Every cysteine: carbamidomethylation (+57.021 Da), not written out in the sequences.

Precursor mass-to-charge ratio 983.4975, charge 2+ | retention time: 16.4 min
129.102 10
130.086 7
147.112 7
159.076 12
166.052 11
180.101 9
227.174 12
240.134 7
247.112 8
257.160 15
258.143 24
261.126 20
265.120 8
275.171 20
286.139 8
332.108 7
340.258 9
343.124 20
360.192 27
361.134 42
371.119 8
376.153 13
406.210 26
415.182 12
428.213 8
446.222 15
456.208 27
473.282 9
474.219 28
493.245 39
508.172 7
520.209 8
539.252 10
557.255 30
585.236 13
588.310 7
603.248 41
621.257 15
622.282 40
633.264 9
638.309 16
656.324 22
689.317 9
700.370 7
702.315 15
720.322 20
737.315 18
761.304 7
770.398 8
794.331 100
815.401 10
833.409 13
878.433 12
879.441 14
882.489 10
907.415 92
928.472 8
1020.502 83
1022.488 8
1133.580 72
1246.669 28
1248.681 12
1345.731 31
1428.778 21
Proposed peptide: TGSDLM(+15.99)VLLLLGDESMQK, probability 0.99
PTMs: oxidation on M6
Mass error: +0.3 ppm
Bond coverage: 15 of 17
Order not shown by the fragments: T1-G2, S3-D4
Peak identities:
129.102,y1-H2O
130.086,y1-NH3
147.112,y1
159.076,b2
227.174,internal LL
247.112,internal M(+15.99)V
257.160,y2-H2O
258.143,y2-NH3
261.126,internal LM(+15.99)
275.171,y2
286.139,internal LGD
332.108,internal DES
340.258,internal LLL
343.124,b4-H2O
360.192,internal LM(+15.99)V
361.134,b4
376.153,internal DLM(+15.99)
406.210,y3
415.182,internal LGDE
446.222,a5
456.208,b5-H2O
473.282,internal LM(+15.99)VL
474.219,b5
493.245,y4
557.255,b6-CH4SO
603.248,b6-H2O
621.257,b6
622.282,y5
656.324,b7-CH4SO
702.315,b7-H2O
720.322,b7
737.315,y6
794.331,y7
815.401,b8-H2O
833.409,b8
882.489,b9-CH4SO
907.415,y8
928.472,b9-H2O
1020.502,y9
1133.580,y10
1246.669,y11
1345.731,y12
1428.778,y13-CH4SO

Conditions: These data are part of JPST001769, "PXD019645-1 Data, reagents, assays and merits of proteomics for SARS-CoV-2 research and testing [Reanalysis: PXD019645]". Enzyme used for proteolysis: trypsin. These spectra were measured on Orbitrap Fusion Lumos.